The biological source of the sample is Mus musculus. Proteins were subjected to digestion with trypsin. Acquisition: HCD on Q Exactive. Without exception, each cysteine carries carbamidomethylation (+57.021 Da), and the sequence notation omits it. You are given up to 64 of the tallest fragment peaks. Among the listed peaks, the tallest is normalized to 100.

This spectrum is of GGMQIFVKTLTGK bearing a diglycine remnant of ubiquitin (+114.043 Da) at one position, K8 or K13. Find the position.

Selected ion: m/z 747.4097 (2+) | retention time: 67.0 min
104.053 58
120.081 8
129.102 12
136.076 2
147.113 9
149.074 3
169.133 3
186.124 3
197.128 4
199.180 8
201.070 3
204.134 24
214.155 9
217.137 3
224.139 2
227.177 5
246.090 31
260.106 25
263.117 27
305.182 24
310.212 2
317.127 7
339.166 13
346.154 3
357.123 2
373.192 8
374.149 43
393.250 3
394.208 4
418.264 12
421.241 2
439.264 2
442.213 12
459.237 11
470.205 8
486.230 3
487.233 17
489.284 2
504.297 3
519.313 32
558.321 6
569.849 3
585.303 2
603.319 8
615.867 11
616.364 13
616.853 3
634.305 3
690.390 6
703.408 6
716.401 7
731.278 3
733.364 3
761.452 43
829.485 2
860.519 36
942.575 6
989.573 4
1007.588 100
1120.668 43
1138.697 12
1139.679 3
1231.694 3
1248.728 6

The modification is assigned to K8: GGMQIFVK[+114.0429]TLTGK. K8 fits y2 at 204.134, y3 at 305.182 and y5 at 519.313; the alternative, K13, fails to.

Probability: 0.99
Peaks accounted for:
m/z 1007.588: y8
m/z 104.053: M immonium
m/z 1120.668: y9
m/z 761.452: y6
m/z 374.149: b4
m/z 860.519: y7
m/z 519.313: y5
m/z 246.090: b3
m/z 260.106: int(MQ)
m/z 305.182: y3
m/z 204.134: y2
m/z 487.233: b5
m/z 616.364: y10-H2O^2 iso1
m/z 129.102: y1-H2O
m/z 418.264: y4
m/z 615.867: y10-H2O^2
m/z 459.237: a5
m/z 147.113: y1
m/z 373.192: int(MQI)
m/z 120.081: F immonium
m/z 470.205: b5-NH3
m/z 317.127: int(GMQ)
m/z 558.321: int(K[+114.0429]TLT)
m/z 1248.728: y10
m/z 690.390: y11^2
m/z 989.573: y8-H2O
m/z 733.364: b7
m/z 634.305: b6
m/z 346.154: a4
m/z 1231.694: y10-NH3
m/z 504.297: y8^2
m/z 186.124: y2-H2O
m/z 489.284: int(FVK[+114.0429])
m/z 357.123: b4-NH3